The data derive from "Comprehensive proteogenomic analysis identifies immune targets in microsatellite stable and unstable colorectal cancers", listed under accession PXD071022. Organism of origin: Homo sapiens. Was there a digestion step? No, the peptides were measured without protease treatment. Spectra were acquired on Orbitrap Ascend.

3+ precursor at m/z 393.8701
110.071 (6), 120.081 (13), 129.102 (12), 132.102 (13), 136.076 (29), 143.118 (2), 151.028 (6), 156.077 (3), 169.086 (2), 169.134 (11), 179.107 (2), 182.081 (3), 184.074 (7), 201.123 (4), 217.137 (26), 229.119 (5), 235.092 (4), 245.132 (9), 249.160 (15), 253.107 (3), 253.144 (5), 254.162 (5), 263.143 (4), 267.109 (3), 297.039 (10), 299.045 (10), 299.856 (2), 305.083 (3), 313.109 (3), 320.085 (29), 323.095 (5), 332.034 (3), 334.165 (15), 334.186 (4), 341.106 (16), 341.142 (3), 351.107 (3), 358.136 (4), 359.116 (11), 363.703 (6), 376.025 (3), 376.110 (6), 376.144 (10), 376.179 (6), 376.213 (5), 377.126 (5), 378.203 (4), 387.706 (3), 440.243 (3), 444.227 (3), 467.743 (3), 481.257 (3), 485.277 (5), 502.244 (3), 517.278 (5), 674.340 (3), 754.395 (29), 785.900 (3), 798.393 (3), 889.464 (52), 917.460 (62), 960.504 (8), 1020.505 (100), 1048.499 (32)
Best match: RPQERSYML
Confidence in the match: near certain
Could also be: n/a
Molecular formula: C50H82N16O15S; Calculated mass: 1178.5866 Da; Error: +1.6 ppm; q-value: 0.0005; Protein match: Transcriptional regulator ATRX (ATRX, P46100); Position in protein: 1661-1669; Residues the ladder does not order: R1-P2, Q3-R5
Fragment matches: 132.102 [y1], 136.076 [imm(Y)], 245.132 [y2-H2O], 254.162 [b2], 263.143 [y2], 334.186 [b5++], 754.395 [b6], 889.464 [a7], 917.460 [b7], 1020.505 [a8], 1048.499 [b8]